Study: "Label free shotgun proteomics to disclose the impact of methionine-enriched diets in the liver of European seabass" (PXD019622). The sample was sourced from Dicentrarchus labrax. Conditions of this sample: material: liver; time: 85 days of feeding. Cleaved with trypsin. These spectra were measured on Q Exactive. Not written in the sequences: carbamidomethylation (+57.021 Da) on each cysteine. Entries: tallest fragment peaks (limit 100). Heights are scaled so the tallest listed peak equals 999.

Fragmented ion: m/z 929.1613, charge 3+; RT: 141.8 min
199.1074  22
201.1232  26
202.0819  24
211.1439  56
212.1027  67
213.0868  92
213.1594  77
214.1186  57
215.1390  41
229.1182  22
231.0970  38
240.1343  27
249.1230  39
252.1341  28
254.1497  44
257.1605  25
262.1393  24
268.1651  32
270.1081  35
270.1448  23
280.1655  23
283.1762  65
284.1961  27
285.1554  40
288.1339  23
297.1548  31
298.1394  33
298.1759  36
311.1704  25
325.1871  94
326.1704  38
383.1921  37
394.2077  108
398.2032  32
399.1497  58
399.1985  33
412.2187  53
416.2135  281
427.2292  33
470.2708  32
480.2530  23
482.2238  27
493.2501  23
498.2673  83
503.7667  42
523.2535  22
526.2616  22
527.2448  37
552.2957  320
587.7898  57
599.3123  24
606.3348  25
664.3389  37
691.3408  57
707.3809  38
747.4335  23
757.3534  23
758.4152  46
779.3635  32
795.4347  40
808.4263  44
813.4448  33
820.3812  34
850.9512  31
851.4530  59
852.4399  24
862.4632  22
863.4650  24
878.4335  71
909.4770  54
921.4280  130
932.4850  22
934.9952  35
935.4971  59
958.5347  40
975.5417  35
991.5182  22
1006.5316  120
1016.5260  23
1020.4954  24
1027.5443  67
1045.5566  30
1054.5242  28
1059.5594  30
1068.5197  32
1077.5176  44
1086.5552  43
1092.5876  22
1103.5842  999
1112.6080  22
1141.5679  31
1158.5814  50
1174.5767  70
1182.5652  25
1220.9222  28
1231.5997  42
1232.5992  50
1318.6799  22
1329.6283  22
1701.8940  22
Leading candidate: AAAAGGVTTIVDMPLNSIPPTTTLGNFR 99%
Modified residues: none; Backbone bonds with an ion: 15 of 27; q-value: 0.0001; Taxon: Dicentrarchus labrax; Observed mass: 2784.462 Da
Peaks accounted for:
214.1186,b3
257.1605,a4
280.1655,internal SIP-H2O
285.1554,b4
298.1759,internal SIP
325.1871,internal PLN
399.1985,b6
412.2187,internal PLNS
470.2708,a7
480.2530,b7-H2O
493.2501,y4
498.2673,b7
503.7667,y9++
552.2957,y10++
599.3123,b8
606.3348,y5
707.3809,y6
795.4347,b10-H2O
808.4263,y7
813.4448,b10
909.4770,y8
1006.5316,y9
1027.5443,b12
1086.5552,y10-NH3
1103.5842,y10
1158.5814,b13